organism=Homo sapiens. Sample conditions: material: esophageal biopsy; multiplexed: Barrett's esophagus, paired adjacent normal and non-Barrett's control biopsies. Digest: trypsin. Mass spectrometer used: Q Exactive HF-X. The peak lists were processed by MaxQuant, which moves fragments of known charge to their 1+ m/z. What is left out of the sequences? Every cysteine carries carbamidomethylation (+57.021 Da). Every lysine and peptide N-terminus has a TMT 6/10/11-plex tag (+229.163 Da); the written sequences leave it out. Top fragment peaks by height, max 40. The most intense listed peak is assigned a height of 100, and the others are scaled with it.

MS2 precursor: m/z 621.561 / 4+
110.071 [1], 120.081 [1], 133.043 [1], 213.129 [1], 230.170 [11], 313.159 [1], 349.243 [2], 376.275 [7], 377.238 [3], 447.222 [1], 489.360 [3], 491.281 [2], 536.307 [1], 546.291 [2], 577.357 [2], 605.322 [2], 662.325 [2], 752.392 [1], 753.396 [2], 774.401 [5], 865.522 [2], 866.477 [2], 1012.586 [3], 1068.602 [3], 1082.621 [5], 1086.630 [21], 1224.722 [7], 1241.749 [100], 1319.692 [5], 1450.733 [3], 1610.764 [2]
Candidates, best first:
#1 GCVLDVCMGGGDRDILCK 90%
Formula: C96[13C]8H177N27[15N]2O32S4; Theoretical neutral mass: 2482.2206 Da; Intensity explained: 19%; Backbone bonds with an ion: 8 of 17; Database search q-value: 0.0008; From protein: IgGFc-binding protein (FCGBP, Q9Y6R7); Taxon: Homo sapiens; Order not shown by the fragments: G1-C2, L4-D5, G9-L16
What each peak is: Imm-C(cam) 133.043; whole tag 230.170; y1 376.275; b2 447.222; y2 536.307; b3 546.291; b5 774.401; y10 1319.692; y11 1450.733; y12 1610.764